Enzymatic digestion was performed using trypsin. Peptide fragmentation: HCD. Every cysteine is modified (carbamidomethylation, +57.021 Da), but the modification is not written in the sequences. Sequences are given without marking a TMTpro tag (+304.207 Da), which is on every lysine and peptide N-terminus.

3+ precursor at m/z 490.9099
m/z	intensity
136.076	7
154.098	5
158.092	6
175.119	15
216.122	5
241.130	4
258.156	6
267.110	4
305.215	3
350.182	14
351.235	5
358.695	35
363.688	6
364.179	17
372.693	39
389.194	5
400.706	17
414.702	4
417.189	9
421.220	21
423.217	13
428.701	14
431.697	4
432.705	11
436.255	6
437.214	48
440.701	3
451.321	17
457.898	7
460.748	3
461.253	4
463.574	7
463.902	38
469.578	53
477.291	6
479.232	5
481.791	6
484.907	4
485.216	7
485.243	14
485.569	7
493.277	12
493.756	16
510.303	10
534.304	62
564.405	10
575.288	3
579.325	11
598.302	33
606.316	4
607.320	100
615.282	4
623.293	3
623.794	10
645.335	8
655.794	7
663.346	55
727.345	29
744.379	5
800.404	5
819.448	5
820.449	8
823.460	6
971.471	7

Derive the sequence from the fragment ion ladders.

Precursor m/z = 490.9099, charge = 3+, neutral mass = 1469.708 Da.

y series, read from the C-terminus, beginning at water plus a proton (19.018):
y1 175.119: +156.101 = R
y3 485.216: +310.097 = a gap that fits M(+15.99) + Y (order open)
y4 598.302: +113.086 = L/I
y5 727.345: +129.043 = E
Remaining mass between the last y ion and MH+: 743.37 = a stretch of undetermined residues

Series: b; read from: N-terminus; start: a proton (1.007):
b1 436.255: +435.248 = M with the terminal +304.21
b2 493.277: +57.022 = G
b3 607.320: +114.043 = N
b4 744.379: +137.059 = H

So far the sequence reads MGNHEL<gap 310.097>R, with masses in place of the unread parts. Mass does not tell L from I, so L stands for either.

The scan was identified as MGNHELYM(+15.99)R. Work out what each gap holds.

The gap of 310.097 is YM(+15.99), calculated 310.099.
Whole peptide: calculated 1469.708 Da, measured 1469.708.

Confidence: 0.99
Interpreted peaks: imm. Y 136.08; y1-NH3+ 158.09; y1+ 175.12; y2-CH4SO+ 258.16; int HE 267.11; cleaved tag 305.22; b4-H2O++ 363.69; y5++ 364.18; b4++ 372.69; y6-CH4SO++ 400.71; y3-CH4SO+ 421.22; b5-NH3++ 428.70; y6++ 432.71; b1+ 436.26; b5++ 437.21; precursor-CH4SO+++ 469.58; precursor-H2O+++ 484.91; y3+ 485.22; b2+ 493.28; b6++ 493.76; y4-CH4SO+ 534.30; b7++ 575.29; a3+ 579.33; y4+ 598.30; b3+ 607.32; y5-CH4SO+ 663.35; y5+ 727.35; b4+ 744.38; y6-CH4SO+ 800.40; y8-CH4SO+ 971.47